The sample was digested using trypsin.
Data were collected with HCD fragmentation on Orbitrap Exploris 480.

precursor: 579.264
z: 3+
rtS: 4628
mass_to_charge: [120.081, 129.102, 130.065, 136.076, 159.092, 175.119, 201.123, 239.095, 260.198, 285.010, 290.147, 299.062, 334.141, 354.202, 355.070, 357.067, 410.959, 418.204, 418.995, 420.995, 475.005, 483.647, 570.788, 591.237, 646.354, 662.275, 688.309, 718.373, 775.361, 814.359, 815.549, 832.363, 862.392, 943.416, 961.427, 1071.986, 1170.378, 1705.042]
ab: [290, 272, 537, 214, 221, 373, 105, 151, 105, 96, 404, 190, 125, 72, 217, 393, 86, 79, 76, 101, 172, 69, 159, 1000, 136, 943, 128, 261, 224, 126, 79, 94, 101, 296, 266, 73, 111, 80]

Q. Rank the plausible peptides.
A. KDELSDWSLAGEDDR
How sure: 99%
Other contenders: none in contention

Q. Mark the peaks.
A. 175.119 y(1) | 290.147 y(2) | 591.237 y(5) | 662.275 y(6) | 775.361 y(7) | 862.392 y(8) | 688.309 b(6) | 961.427 b(8) | 943.416 b(8)-H2O | 201.123 int LS | 159.092 imm(W)

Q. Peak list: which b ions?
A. b6 and b8.